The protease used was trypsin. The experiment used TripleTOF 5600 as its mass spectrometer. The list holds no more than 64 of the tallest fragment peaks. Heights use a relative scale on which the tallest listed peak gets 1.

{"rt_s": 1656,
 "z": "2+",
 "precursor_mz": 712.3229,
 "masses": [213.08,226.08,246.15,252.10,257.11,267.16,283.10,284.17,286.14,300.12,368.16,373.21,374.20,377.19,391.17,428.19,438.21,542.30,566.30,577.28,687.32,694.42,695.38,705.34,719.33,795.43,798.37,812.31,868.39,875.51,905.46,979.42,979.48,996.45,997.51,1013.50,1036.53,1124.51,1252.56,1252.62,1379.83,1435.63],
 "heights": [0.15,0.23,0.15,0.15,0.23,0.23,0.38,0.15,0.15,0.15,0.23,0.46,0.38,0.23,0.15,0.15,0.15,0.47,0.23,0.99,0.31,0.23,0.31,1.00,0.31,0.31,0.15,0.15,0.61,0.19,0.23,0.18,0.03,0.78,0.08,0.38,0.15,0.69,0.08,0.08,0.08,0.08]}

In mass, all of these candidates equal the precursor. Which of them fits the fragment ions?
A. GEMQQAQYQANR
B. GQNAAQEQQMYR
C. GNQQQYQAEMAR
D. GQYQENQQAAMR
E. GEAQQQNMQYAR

Best fit: C
Matched ions (b and y): 0 for A, 1 for B, 9 for C, 1 for D and 1 for E.

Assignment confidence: near certain
Marked peaks: {"705.34": "y6", "577.28": "y5", "996.45": "y8", "1124.51": "y9", "868.39": "y7", "283.10": "b3-NH3", "687.32": "y6-H2O", "377.19": "y3", "979.42": "y8-NH3", "246.15": "y2", "428.19": "b4", "1252.56": "y10"}